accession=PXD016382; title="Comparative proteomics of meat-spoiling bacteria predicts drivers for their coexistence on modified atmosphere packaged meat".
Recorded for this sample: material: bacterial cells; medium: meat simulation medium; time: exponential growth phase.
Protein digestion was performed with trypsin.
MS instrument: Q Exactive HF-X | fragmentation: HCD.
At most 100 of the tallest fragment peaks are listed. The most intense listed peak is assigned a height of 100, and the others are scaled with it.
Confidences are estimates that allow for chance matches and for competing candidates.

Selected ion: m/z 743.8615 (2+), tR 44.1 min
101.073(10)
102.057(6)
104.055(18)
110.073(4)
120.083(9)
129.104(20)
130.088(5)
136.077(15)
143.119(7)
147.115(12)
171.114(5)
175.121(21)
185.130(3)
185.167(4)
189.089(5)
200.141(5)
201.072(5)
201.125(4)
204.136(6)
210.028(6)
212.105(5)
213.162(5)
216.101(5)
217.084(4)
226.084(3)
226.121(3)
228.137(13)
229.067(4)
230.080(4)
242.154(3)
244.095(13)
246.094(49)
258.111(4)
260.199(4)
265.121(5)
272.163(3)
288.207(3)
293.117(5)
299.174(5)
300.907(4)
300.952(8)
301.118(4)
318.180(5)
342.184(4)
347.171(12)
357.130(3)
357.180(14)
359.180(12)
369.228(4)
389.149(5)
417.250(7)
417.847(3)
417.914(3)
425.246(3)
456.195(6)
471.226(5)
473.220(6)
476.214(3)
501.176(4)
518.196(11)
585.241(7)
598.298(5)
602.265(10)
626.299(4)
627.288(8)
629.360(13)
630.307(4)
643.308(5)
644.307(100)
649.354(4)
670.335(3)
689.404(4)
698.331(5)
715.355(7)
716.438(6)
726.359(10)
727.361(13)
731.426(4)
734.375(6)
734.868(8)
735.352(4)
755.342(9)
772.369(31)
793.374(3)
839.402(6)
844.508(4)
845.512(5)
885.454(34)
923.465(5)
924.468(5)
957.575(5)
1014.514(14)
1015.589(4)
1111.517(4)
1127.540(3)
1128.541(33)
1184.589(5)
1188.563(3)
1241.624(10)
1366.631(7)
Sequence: MNLNELQPAEGS[Formyl]R (probable)
Modifications: formylation on S12 | Molecular formula: C60H99N19O23S | Precursor mass error: +13.6 ppm | Matched intensity: 57% | Bonds covered: 9 of 12 | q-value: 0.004 | Protein: Large ribosomal subunit protein uL15 (rplO, A0AB35G061) | Location: 1-13 | Organism: Leuconostoc gelidum | Precursor neutral mass: 1485.708 Da | Order not shown by the fragments: M1-N2, P8-A9, G11-S12
Identified fragments:
101.073: immonium Q
102.057: immonium E
104.055: immonium M
175.121: y1
200.141: NL-CO internal
216.101: NE-CO internal
226.084: NE-H2O internal
226.121: QP internal
228.137: NL internal
229.067: b2-NH3
242.154: LQ internal
244.095: NE internal
246.094: b2
258.111: AEG internal
342.184: NLN internal
347.171: y3
357.180: LNE internal
359.180: b3
456.195: b4-NH3
471.226: NLNE internal
473.220: b4
476.214: y4
585.241: b5-NH3
602.265: b5
626.299: y6-H2O
627.288: y6-NH3
644.307: y6
698.331: b6-NH3
715.355: b6
735.352: precursor-NH3 2+
755.342: y7-NH3
772.369: y7
885.454: y8
1111.517: y10-NH3
1128.541: y10
1241.624: y11